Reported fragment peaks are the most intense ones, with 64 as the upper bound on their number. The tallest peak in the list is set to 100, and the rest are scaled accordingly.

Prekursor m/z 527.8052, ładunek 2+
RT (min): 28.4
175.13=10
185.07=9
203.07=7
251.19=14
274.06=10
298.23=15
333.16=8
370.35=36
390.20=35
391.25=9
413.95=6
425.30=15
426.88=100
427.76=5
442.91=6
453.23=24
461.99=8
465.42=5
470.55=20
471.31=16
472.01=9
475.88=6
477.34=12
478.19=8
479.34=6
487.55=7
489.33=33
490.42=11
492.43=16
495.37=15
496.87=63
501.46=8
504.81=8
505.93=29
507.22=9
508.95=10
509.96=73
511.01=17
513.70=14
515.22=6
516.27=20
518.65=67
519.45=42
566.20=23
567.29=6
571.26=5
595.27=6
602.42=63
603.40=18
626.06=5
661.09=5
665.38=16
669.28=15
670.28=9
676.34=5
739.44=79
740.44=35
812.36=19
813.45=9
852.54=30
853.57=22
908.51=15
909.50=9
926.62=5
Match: TTIHLVGGEK
Posterior probability: 0.99
PTMs: none
Theoretical neutral mass: 1053.5819 Da
Error: +13.3 ppm
Share of listed intensity explained: 55%
Annotation: a2 at 175.13, b2-18 at 185.07, b2 at 203.07, b3-18 at 298.23, y3 at 333.16, y7(2+) at 370.35, y4 at 390.20, y4 M+1 at 391.25, a4 at 425.30, y8(2+) at 426.88, b4 at 453.23, y9(2+) at 477.34, y5 at 489.33, y5 M+1 at 490.42, precursor-18(2+) at 518.65, b5 at 566.20, b5 M+1 at 567.29, y6 at 602.42, y6 M+1 at 603.40, b6 at 665.38, y7 at 739.44, y7 M+1 at 740.44, y8 at 852.54, b9 at 908.51, b9 M+1 at 909.50

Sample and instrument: Sample conditions: organism: Azotobacter chroococcum; strain: NCIMB 8003; material: cells. Cleavage enzyme: trypsin. How were the spectra acquired? On Orbitrap Fusion, using CID. The fragment scans are low resolution (about ±0.5 m/z).